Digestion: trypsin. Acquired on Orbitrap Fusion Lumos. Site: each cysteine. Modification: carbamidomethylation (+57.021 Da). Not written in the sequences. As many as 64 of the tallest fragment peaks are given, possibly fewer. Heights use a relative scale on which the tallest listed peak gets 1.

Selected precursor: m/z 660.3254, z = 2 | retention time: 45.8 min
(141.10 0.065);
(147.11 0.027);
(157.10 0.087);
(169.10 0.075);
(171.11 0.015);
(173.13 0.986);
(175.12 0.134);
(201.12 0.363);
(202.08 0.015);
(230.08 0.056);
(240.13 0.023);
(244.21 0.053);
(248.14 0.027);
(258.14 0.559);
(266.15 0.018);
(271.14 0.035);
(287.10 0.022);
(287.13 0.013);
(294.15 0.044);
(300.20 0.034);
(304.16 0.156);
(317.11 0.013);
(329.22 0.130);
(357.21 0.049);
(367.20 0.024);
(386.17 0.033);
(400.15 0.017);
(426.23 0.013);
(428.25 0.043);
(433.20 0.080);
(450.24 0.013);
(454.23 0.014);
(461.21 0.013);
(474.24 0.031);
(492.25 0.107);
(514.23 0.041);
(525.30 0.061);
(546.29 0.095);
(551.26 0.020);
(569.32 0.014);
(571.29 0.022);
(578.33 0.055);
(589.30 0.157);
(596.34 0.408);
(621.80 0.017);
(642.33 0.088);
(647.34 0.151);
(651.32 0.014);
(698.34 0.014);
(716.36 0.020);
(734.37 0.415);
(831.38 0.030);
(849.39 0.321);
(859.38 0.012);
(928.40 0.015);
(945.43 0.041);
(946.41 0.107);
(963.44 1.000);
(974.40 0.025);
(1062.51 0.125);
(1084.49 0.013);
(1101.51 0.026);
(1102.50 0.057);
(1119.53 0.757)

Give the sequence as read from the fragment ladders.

The precursor at m/z 660.3254, charge 2+, has a neutral mass of 1318.636 Da.

In the y series, reading runs from the C-terminus and begins at water plus a proton (19.018):
y1 175.12: +156.10 = R
y2 304.16: +129.04 = E
y3 433.20: +129.04 = E
y4 546.29: +113.09 = L/I
y5 647.34: +101.05 = T
y6 734.37: +87.03 = S
y7 849.39: +115.02 = D
y8 963.44: +114.05 = N
y9 1062.51: +99.07 = V
y10 1119.53: +57.02 = G
What remains between the final y ion and the whole peptide (MH+)? 200.11 = a gap that could be L/I + S, or T + V

Take a proton (1.007) as the start and read the b series from the N-terminus:
b2 201.12: +200.11 = a gap that could be L/I + S, or T + V
b3 258.14: +57.02 = G
b4 357.21: +99.07 = V

So far the sequence reads [200.11 Da]GVNDSTLEER, with masses in place of the unread parts. Each L may be isoleucine.

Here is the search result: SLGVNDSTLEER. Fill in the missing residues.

200.11: SL, 200.116 by calculation
The whole peptide comes to 1318.636 Da, against 1318.636 measured.

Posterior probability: 99%
Assigned peaks: 175.12 = y1, 304.16 = y2, 433.20 = y3, 546.29 = y4, 647.34 = y5, 734.37 = y6, 849.39 = y7, 963.44 = y8, 1062.51 = y9, 1119.53 = y10, 201.12 = b2, 258.14 = b3, 357.21 = b4, 287.13 = y2-NH3, 716.36 = y6-H2O, 831.38 = y7-H2O, 945.43 = y8-H2O, 946.41 = y8-NH3, 1101.51 = y10-H2O, 1102.50 = y10-NH3, 551.26 = y10-H2O++, 240.13 = b3-H2O, 454.23 = b5-NH3, 173.13 = a2, 329.22 = a4, 651.32 = precursor-H2O++, 157.10 = GV internal, 171.11 = LG internal, 202.08 = ND-CO internal, 230.08 = ND internal, 271.14 = GVN internal, 317.11 = NDS internal, 386.17 = GVND internal